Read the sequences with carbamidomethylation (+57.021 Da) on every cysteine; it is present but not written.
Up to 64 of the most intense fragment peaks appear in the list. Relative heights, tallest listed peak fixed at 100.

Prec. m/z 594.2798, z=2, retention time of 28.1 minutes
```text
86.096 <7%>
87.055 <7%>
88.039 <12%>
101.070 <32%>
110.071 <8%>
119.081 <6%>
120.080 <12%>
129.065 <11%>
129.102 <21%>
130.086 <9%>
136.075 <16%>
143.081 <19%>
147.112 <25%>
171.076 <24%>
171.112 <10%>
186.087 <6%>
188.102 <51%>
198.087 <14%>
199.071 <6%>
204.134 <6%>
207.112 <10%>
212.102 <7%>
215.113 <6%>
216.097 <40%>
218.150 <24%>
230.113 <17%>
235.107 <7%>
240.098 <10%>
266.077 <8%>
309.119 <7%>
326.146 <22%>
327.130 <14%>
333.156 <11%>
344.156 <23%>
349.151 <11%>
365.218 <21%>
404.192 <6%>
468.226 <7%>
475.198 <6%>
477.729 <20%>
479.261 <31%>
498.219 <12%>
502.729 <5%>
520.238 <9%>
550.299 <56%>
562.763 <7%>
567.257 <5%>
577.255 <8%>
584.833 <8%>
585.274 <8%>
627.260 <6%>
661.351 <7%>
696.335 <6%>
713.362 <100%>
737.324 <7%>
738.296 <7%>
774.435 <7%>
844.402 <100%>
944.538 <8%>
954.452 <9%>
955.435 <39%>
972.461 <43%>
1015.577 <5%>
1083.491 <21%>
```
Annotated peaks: 147.112: y1 +K; 218.150: y2 +A; 365.218: y3 +F; 479.261: y4 +N; 550.299: y5 +A; 713.362: y6 +Y; 844.402: y7 +M; 972.461: y8 +Q; 216.097: b2 +NT; 344.156: b3 +Q; 475.198: b4 +M; 129.102: y1-H2O; 130.086: y1-NH3; 696.335: y6-NH3; 955.435: y8-NH3; 198.087: b2-H2O; 199.071: b2-NH3; 326.146: b3-H2O; 327.130: b3-NH3; 87.055: a1; 188.102: a2; 585.274: p-H2O^2; 186.087: internal AN; 207.112: internal YA-CO; 212.102: internal TQ-H2O; 230.113: internal TQ; 235.107: internal YA; 333.156: internal ANF; 349.151: internal YAN; 404.192: internal ANFA; 101.070: immonium Q; 120.080: immonium F; 136.075: immonium Y
Top hit: NTQMYANFAK
Estimated confidence: 0.99
Share of listed intensity explained: 73%
Cleavages seen: 8 of 9
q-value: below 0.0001
Order taken from the database: N1-T2

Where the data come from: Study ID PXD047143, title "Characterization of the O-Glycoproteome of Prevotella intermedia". Organism: Prevotella intermedia ATCC 25611 = DSM 20706. Conditions of this sample: strain: ATCC 25611. Digestion was done with trypsin. Acquired on Orbitrap Fusion Lumos.